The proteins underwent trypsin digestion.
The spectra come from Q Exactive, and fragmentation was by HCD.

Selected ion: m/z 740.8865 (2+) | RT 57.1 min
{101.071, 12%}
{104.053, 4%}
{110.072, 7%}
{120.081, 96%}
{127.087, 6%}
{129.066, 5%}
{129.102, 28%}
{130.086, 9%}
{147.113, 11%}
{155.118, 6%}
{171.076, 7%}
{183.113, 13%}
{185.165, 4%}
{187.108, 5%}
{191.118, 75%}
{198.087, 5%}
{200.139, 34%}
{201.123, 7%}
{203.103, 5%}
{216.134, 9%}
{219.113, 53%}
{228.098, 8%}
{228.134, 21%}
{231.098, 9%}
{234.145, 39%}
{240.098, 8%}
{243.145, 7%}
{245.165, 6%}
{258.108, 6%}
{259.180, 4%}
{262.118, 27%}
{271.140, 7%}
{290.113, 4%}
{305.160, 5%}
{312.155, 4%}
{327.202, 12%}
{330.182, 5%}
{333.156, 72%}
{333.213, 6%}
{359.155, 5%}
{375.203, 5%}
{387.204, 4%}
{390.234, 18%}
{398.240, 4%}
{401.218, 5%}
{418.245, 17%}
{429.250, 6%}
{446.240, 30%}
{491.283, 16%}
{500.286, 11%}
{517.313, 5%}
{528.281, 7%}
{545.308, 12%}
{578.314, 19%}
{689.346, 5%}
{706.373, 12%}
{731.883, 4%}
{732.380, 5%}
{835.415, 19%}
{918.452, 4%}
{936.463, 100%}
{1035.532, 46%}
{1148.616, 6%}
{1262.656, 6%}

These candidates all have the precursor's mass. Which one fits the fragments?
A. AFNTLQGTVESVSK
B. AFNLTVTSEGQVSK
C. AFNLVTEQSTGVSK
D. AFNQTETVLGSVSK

Option C: AFNLVTEQSTGVSK. Matched b and y ions by option: 9 for A, 10 for B, 16 for C and 7 for D.

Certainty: 0.99
Fragment ions:
ion	m/z
immonium Q	101.071
immonium F	120.081
y1-H2O	129.102
y1-NH3	130.086
y1	147.113
internal-VT-H2O	183.113
internal-VS	187.108
a2	191.118
internal-NL-CO	200.139
internal-VT	201.123
internal-TE-CO	203.103
y2-H2O	216.134
b2	219.113
internal-NL	228.134
internal-TE	231.098
y2	234.145
internal-EQ-H2O	240.098
internal-EQ	258.108
internal-FN	262.118
a3	305.160
internal-NLV	327.202
b3	333.156
y3	333.213
internal-TEQ	359.155
internal-FNL	375.203
y4	390.234
a4	418.245
b4	446.240
y5	491.283
a5	517.313
b5-NH3	528.281
b5	545.308
y6	578.314
y7-NH3	689.346
y7	706.373
prec-H2O^2	731.883
prec-H2O^2 iso1	732.380
y8	835.415
y9-H2O	918.452
y9	936.463
y10	1035.532
y11	1148.616
y12	1262.656